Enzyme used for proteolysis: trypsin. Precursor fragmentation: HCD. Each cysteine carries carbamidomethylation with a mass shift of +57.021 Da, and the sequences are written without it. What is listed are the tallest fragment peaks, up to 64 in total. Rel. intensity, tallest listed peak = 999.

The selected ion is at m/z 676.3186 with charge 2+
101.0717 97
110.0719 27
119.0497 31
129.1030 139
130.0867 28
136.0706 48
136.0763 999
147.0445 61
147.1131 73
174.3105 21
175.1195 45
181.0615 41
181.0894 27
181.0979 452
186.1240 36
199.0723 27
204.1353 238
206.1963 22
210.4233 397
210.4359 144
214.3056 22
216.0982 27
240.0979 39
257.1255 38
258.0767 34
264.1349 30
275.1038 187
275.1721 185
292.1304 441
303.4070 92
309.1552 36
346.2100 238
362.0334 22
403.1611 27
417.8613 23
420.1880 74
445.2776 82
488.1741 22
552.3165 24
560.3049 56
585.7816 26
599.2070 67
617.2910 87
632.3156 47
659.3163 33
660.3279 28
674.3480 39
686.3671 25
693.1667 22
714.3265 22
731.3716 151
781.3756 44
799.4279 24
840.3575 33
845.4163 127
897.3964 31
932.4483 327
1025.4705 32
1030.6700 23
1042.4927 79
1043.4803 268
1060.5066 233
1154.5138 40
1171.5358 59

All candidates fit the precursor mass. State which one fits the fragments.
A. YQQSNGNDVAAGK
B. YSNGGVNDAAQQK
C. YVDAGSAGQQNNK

Option A. Match counts for b and y ions: 13 for A, 3 for B and 1 for C.

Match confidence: 99%
Interpreted peaks: {"136.0763": "Y immonium", "292.1304": "b2+", "932.4483": "y10+", "1043.4803": "y11-NH3+", "204.1353": "y2+", "346.2100": "y4+", "1060.5066": "y11+", "275.1038": "b2-NH3+", "275.1721": "y3+", "731.3716": "y8+", "129.1030": "y1-H2O+", "845.4163": "y9+", "101.0717": "Q immonium", "445.2776": "y5+", "1042.4927": "y11-H2O+", "420.1880": "b3+", "147.1131": "y1+", "1171.5358": "y12-NH3+", "560.3049": "y6+", "674.3480": "y7+", "257.1255": "internal QQ", "186.1240": "y2-H2O+", "264.1349": "a2+", "130.0867": "y1-NH3+", "403.1611": "b3-NH3+", "216.0982": "internal QS", "585.7816": "y12-H2O++"}